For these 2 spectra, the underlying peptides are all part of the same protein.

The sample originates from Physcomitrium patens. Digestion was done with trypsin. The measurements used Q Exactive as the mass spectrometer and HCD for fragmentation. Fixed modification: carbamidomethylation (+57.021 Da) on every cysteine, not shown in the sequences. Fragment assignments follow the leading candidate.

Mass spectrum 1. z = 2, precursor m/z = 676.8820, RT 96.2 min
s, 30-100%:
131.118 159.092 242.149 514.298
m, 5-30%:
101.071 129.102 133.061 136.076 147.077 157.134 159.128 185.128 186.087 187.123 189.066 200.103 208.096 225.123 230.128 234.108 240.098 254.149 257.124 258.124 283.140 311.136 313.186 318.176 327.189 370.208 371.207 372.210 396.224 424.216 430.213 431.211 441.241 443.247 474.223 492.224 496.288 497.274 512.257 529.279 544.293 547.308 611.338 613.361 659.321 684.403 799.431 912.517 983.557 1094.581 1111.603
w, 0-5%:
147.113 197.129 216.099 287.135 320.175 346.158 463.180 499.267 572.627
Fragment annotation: 147.11 = y1 +K; 318.18 = y3 +GN; 514.30 = y5 +PV; 613.36 = y6 +V; 684.40 = y7 +A; 799.43 = y8 +D; 912.52 = y9 +I; 983.56 = y10 +A; 1111.60 = y11 +Q; 242.15 = b2 +IQ; 370.21 = b3 +Q; 441.24 = b4 +A; 129.10 = y1-H2O; 497.27 = y5-NH3; 1094.58 = y11-NH3; 547.31 = y11-H2O++; 611.34 = y12-H2O++; 225.12 = b2-NH3; 424.22 = b4-NH3; 157.13 = internal AI-CO; 185.13 = internal AI; 197.13 = internal VP; 200.10 = internal QA; 254.15 = internal PVG; 257.12 = internal QQ; 313.19 = internal QAI; 101.07 = immonium Q
Peptide call: IQQAIDAVPVGNK
How sure: confident

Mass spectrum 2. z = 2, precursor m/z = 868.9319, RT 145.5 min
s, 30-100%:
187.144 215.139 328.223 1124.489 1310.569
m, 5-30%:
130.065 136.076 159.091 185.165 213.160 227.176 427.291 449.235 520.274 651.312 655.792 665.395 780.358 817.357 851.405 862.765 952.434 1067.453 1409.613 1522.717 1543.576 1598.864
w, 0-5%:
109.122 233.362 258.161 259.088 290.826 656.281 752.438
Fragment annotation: 449.24 = y5; 520.27 = y6 +A; 651.31 = y7 +M; 780.36 = y8 +E; 851.41 = y9 +A; 952.43 = y10 +T; 1067.45 = y11 +D; 1124.49 = y12 +G; 1310.57 = y13 +W; 655.79 = y13++; 1522.72 = y15 +LV; 215.14 = b2 +TI; 328.22 = b3 +L; 427.29 = b4 +V; 187.14 = a2; 185.17 = internal LV-CO; 213.16 = internal LV; 227.18 = internal IL; 159.09 = immonium W
Peptide call: TILVWGDTAEMAGGTSK
How sure: confident

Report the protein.
pectinesterase (LOC112296037, A0A2K1IXQ5).

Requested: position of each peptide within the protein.
IQQAIDAVPVGNK (89-101), TILVWGDTAEMAGGTSK (135-151).

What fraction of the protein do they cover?
8% (30 of 367 residues).